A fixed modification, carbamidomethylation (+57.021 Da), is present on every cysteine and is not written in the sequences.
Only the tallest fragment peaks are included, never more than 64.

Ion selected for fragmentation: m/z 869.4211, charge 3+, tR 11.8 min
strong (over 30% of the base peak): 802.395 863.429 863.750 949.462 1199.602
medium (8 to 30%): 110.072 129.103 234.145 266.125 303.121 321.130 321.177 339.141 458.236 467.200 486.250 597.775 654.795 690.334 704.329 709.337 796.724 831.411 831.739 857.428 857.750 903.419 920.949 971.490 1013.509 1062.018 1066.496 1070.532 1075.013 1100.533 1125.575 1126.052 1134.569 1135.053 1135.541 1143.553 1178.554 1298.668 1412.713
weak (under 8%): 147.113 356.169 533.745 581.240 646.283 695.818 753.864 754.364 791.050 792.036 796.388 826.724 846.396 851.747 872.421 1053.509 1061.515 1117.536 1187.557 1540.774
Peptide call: NSHQNKGHYQNVVEVREEHSSK
How sure: secure
PTMs: none
Molecular formula: C108H168N38O38
Precursor error: +1.3 ppm
Share of listed intensity explained: 73%
Cleavages seen: 19 of 21
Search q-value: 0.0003
Source protein: Semenogelin-1 (SEMG1, P04279)
Species: Homo sapiens
Interpreted peaks: [(110.072, "H immonium"), (129.103, "y1-H2O"), (147.113, "y1"), (234.145, "y2"), (266.125, "int HQ"), (321.130, "b3-H2O"), (321.177, "y3"), (339.141, "b3"), (458.236, "y4"), (467.200, "b4"), (486.250, "y8(2+)"), (533.745, "b9(2+)"), (581.240, "b5"), (597.775, "b10(2+)"), (646.283, "b11-NH3(2+)"), (654.795, "b11(2+)"), (695.818, "b12-NH3(2+)"), (704.329, "b12(2+)"), (709.337, "b6"), (753.864, "b13(2+)"), (754.364, "b13(2+) iso1"), (802.395, "y20(3+)"), (831.411, "y21(3+)"), (831.739, "y21(3+) iso1"), (863.750, "p-NH3(3+)"), (872.421, "y7"), (903.419, "b8"), (920.949, "y15(2+)"), (949.462, "y16(2+)"), (971.490, "y8"), (1013.509, "y17(2+)"), (1062.018, "y18-NH3(2+)"), (1070.532, "y18(2+)"), (1075.013, "b18(2+)"), (1100.533, "y9"), (1126.052, "y19-NH3(2+)"), (1134.569, "y19(2+)"), (1178.554, "b20-NH3(2+)"), (1199.602, "y10"), (1298.668, "y11"), (1412.713, "y12"), (1540.774, "y13")]

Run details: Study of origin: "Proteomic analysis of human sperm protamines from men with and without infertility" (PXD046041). The analysed material came from Homo sapiens. Recorded for this sample: material: sperm; extract: acid-extracted protamines, gel bands of protamine 1 and 2. Protease: trypsin. The instrument used was Orbitrap Fusion Lumos.